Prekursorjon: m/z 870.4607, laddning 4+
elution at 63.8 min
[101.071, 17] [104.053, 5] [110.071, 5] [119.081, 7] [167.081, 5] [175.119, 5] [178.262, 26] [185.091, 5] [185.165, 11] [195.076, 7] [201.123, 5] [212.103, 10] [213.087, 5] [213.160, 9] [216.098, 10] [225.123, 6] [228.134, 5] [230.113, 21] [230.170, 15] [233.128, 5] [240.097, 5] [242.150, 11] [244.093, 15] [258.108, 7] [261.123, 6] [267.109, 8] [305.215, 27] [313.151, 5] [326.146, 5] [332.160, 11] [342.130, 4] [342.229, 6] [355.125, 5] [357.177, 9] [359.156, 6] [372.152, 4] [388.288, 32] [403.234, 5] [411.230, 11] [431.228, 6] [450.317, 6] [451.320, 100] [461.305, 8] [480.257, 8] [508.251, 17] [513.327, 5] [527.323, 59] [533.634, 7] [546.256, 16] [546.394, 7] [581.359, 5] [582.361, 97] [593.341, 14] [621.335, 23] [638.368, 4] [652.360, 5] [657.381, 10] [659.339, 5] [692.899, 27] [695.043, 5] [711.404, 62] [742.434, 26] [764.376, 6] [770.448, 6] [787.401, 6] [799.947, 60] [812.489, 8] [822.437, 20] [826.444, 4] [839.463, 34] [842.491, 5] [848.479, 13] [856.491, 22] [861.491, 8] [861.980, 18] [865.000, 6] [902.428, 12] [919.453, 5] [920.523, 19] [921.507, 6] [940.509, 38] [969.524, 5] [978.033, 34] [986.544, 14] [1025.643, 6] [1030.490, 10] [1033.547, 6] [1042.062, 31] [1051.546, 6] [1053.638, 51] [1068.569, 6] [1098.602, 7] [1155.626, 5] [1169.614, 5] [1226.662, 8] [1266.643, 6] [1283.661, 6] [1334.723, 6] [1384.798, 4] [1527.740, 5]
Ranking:
1) LQEHLK(+304.21)PYAVDLQDQINTQTQEMK(+304.21) 90%
Mods: a TMTpro tag on K6 and a TMTpro tag on K24; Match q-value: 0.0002; Protein match: Apolipoprotein A-IV (Apoa4, P06728); Protein positions: 131-154; Protein's organism: Mus musculus; Measured neutral mass: 3477.814 Da
What each peak is: y1 451.320 | y2 582.361 | y3 711.404 | y4 839.463 | y5 940.509 | y6 1068.569 | y7 1169.614 | y8 1283.661 | b2 242.150 | b4 508.251 | b5 621.335 | b6 1053.638 | b6++ 527.323 | b8++ 657.381 | b9 1384.798 | b9++ 692.899 | b10++ 742.434 | b11++ 799.947 | b11+++ 533.634 | b12++ 856.491 | b13++ 920.523 | b14++ 978.033 | b14+++ 652.360 | b15++ 1042.062 | b15+++ 695.043 | b16++ 1098.602 | b17++ 1155.626 | y4-NH3 822.437 | y4-H2O++ 411.230 | y6-NH3 1051.546 | y8-NH3 1266.643 | b2-NH3 225.123 | b14-NH3++ 969.524 | b15-NH3++ 1033.547 | a4 480.257 | a5 593.341 | a6 1025.643 | internal TQ-H2O 212.103 | internal NT 216.098 | internal IN 228.134 | internal TQ 230.113 | internal PY-CO 233.128 | internal QE-H2O 240.097 | internal QD 244.093 | internal QE 258.108 | internal PY 261.123 | internal EH 267.109 | internal PYA 332.160 | internal DLQ 357.177 | internal TQE 359.156 | internal QDQ 372.152 | internal PYAV 431.228 | internal PYAVD 546.256 | internal LK(+304.21) 546.394 | internal PYAVDL 659.339 | Q immonium 101.071 | M immonium 104.053 | H immonium 110.071 | whole tag 305.215

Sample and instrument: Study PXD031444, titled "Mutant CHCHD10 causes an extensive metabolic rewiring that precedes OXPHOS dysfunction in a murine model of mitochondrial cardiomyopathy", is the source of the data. Sample organism: Mus musculus. The proteins had been digested by trypsin. Instrument: Orbitrap Fusion Lumos (fragmentation by HCD).